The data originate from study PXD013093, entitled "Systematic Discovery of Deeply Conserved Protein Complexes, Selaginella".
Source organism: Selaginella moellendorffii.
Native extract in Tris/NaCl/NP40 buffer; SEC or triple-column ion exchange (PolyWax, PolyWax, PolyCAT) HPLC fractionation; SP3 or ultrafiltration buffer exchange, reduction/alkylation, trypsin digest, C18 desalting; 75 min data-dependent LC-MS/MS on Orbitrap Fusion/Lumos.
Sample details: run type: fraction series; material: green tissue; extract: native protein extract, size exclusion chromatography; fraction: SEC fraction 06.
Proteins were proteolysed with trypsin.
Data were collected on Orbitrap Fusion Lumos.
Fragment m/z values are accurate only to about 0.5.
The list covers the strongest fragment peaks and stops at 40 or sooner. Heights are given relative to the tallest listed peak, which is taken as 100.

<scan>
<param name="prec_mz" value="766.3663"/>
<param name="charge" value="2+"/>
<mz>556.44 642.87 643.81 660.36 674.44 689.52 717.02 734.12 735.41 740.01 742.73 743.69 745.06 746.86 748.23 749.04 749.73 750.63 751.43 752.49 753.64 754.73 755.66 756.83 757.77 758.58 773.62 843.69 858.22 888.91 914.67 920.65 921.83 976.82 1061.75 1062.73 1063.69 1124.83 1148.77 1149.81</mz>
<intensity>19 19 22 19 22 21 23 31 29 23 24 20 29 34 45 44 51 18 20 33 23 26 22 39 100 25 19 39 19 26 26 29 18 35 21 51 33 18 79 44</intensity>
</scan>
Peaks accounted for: p-18^2 (757.77); y10 (1148.77); y10 M+1 (1149.81); y7 (843.69); b11 (976.82); y8 (914.67); b8 (689.52); y9 (1061.75); y4 (556.44)
Top hit: AAAAVSM(+15.99)AADTFYAR
Probability: 0.90
PTMs: oxidation on M7; Molecular formula: C66H102N18O22S; Calculated mass: 1530.7137 Da; Mass error: +2.9 ppm; Explained intensity: 31%